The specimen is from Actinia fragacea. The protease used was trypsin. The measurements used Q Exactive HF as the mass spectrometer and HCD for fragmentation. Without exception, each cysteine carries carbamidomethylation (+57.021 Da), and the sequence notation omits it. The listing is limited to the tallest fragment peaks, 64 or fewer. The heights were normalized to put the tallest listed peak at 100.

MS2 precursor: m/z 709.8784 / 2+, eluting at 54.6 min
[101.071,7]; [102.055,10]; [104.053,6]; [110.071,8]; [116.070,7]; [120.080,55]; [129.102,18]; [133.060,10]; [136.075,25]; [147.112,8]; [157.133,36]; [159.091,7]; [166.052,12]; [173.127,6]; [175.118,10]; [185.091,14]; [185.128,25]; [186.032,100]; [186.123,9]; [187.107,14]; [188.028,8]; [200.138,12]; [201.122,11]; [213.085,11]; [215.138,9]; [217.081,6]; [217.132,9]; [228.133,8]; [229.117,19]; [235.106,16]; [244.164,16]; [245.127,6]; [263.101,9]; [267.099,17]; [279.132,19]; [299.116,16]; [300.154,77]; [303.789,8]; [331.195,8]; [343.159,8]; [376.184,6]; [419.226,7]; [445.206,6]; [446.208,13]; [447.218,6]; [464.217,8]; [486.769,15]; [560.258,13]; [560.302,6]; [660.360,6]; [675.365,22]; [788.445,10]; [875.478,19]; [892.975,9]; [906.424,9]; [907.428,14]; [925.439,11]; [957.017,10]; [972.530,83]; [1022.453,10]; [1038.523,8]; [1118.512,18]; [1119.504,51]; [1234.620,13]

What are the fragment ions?
147.112 y1 | 244.164 y2 | 331.195 y3 | 675.365 y7 | 788.445 y8 | 875.478 y9 | 972.530 y10 | 486.769 y10^2+ | 560.302 y11^2+ | 1234.620 y12 | 185.128 b2 | 300.154 b3 | 447.218 b4 | 129.102 y1-H2O | 157.133 a2 | 419.226 a4 | 376.184 LDF internal | 120.080 immonium F

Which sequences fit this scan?
ALDFPSIGTSVSPK
P(correct): 99%

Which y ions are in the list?
y1, y2, y3, y7, y8, y9, y10, y11 and y12.

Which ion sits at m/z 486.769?
The ion y10^2+ gives the peak at m/z 486.769; it corresponds to the last 10 residues (PSIGTSVSPK), charge 2+.

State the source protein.
Vigilin-like (LOC116290901, A0A6P8HFY0, Actinia tenebrosa), residues 1266 to 1279.